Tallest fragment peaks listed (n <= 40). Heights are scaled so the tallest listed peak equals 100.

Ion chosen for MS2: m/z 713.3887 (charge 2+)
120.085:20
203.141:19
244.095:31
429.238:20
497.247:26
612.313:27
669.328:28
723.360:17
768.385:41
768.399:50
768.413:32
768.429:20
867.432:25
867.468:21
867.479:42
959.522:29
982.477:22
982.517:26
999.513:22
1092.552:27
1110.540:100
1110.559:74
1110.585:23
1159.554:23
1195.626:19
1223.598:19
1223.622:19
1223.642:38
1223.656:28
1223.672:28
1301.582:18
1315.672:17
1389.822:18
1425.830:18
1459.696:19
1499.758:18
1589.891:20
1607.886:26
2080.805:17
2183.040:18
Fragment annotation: 203.141 y2+ +LA | 497.247 b5+ | 669.328 b7+ +TA | 768.385 b8+ +V | 867.468 b9+ +V | 982.477 b10+ +D | 1110.540 b11+ +Q | 1223.622 b12+ +I | 612.313 b12++ | 1092.552 b11-H2O+ | 1195.626 a12+
Best hit: (pyro)-QGKEATAVVDQILA
Estimated probability: 0.99
Not ruled out: none found
Modifications: cyclisation to pyroglutamate on the N-terminus; Calculated mass: 1424.7511 Da; Precursor error: +8.2 ppm; Intensity explained: 32%; Bonds covered: 7 of 13; Species: Homo sapiens; Order not fixed by the main ion series: Q1-A5, T6-A7, L13-A14

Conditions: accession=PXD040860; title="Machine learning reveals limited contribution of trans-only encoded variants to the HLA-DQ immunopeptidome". Taxonomy: Homo sapiens. Experimental condition: run type: fraction series; strain: IHW09060; material: HLA-homozygous B lymphoblastoid cells; medium: RPMI with 15% fetal bovine serum and sodium pyruvate; extract: HLA-DQ-bound peptides (SPVL3 antibody affinity eluate); fraction: RP-HPLC fraction 24. Sample preparation did not include digestion with a protease. The instrument in this experiment was TripleTOF 5600.